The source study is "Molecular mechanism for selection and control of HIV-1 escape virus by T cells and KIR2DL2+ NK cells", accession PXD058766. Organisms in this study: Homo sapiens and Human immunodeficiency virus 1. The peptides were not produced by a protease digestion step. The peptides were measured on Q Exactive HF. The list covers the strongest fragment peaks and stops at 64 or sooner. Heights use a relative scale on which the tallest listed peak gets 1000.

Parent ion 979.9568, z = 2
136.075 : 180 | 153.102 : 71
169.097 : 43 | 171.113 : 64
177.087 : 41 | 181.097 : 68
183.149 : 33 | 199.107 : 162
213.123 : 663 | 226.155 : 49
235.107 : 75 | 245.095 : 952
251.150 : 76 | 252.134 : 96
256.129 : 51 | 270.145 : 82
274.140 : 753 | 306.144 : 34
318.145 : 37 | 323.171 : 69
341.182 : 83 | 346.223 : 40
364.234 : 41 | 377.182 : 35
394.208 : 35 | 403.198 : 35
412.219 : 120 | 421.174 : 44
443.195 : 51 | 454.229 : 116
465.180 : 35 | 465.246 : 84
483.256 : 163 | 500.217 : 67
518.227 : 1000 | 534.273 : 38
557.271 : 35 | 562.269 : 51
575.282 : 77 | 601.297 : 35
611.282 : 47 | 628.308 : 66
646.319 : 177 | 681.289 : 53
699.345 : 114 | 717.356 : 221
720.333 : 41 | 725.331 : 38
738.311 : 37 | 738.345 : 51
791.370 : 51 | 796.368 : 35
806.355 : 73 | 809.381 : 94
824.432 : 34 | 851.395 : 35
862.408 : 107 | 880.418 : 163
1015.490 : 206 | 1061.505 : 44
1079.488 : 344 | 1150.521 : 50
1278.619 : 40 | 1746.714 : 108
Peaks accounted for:
136.075	Imm-Y
169.097	internal-PA
171.113	internal-IG
177.087	y2
181.097	internal-PT-H2O
199.107	internal-PT
235.107	b2
245.095	internal-PM[+15.9949]
252.134	internal-PAT-H2O
256.129	y3-H2O
270.145	internal-PAT
274.140	y3
318.145	internal-GYP
341.182	internal-PATA
403.198	internal-AYPA
412.219	internal-PATAA
421.174	y4
443.195	internal-PM[+15.9949]PT
454.229	y5-CH4SO
465.180	internal-GYPM[+15.9949]
483.256	internal-PATAAA
500.217	y5-H2O
518.227	y5
562.269	internal-PMIGY
681.289	y6
720.333	b7-H2O
738.311	y7
738.345	b7
791.370	b8-H2O
809.381	b8
851.395	y8
862.408	b9-H2O
880.418	b9
1015.490	y10-CH4SO
1079.488	y10
1150.521	y11
1278.619	b13
Assignment: YAYPATAAAPMIGYPM[+15.9949]PTG
Reliability: 99%
Monoisotopic mass: 1957.8954 Da
Explained intensity: 70%
Backbone bonds with an ion: 11 of 18
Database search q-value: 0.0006
From protein: Probable ATP-dependent RNA helicase DDX5 (DDX5, P17844)
Species: Homo sapiens
Residues the ladder does not order: Y1-A2, Y3-A7, P10-M11, T18-G19